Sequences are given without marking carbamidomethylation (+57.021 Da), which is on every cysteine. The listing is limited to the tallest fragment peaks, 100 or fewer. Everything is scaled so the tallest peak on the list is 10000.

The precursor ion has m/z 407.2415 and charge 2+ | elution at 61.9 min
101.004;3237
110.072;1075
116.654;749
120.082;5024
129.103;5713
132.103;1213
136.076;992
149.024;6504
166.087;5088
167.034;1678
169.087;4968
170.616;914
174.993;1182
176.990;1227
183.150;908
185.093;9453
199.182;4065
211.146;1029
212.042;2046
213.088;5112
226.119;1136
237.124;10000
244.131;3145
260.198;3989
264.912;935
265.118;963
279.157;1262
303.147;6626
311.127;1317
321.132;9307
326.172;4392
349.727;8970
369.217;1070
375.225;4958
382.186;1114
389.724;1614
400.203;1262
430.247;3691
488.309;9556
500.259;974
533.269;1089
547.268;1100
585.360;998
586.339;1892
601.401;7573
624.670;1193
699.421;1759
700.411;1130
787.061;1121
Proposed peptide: DPLDLLK
Confidence: likely, 80%
Observed mass: 812.468 Da
Matched peaks: 129.103 -> y1-H2O, 185.093 -> a2, 213.088 -> b2, 260.198 -> y2, 326.172 -> b3, 349.727 -> y6^2+, 488.309 -> y4

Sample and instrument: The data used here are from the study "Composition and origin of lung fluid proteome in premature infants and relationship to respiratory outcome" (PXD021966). The sample is from Homo sapiens. Sample conditions: material: tracheal aspirate; clinical group: intubated premature infant with lung injury. Enzyme: trypsin. How were the spectra acquired? On Q Exactive, using HCD.